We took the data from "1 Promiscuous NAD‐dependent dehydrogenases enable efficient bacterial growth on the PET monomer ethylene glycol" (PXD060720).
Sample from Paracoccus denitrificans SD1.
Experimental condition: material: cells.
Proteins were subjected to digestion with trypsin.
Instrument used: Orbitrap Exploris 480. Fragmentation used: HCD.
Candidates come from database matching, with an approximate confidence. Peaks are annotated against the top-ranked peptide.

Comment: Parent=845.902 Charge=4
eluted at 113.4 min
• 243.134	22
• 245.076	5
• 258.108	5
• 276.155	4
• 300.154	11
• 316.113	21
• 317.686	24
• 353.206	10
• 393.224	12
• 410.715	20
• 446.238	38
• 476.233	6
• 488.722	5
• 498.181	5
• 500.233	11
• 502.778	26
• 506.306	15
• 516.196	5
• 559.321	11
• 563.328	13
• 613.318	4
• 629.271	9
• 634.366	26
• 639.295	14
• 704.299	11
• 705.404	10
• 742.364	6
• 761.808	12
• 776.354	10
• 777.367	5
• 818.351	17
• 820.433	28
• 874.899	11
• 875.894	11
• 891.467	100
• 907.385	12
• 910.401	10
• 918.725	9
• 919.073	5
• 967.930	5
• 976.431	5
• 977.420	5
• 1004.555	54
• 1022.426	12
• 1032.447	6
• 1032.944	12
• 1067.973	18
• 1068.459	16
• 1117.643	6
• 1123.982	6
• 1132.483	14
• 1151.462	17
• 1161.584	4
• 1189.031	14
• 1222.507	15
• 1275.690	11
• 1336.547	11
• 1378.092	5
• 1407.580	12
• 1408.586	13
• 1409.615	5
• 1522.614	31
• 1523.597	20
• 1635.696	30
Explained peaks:
mz,ion
276.155,y2
476.233,y4
639.295,y5
776.354,y6
907.385,y7
1022.426,y8
1151.462,y9
1222.507,y10
1336.547,y11
1407.580,y12
704.299,y12^2
1522.614,y13
761.808,y13^2
1635.696,y14
818.351,y14^2
874.899,y15^2
910.401,y16^2
967.930,y17^2
1032.447,y18^2
1067.973,y19^2
1132.483,y20^2
1189.031,y21^2
1409.615,y26^2
393.224,b4
506.306,b5
563.328,b6
634.366,b7
317.686,b7^2
705.404,b8
353.206,b8^2
820.433,b9
410.715,b9^2
891.467,b10
446.238,b10^2
1004.555,b11
502.778,b11^2
1117.643,b12
559.321,b12^2
1123.982,y20-17^2
243.134,LE internal
245.076,ED internal
258.108,AAD internal
300.154,DAI internal
316.113,AED internal
1032.944,y18^2 M+1
1408.586,y12 M+1
ID: HAALIGAADAILEAEDAILDANAEDMHYAEEK (confidence 99%)
Mods: none; Calculated mass: 3379.5878 Da; Backbone bonds with an ion: 26 of 31; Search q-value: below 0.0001; Protein match: Gamma-glutamyl phosphate reductase (proA, A1BAM3); Location: 36-67; Measured neutral mass: 3379.579 Da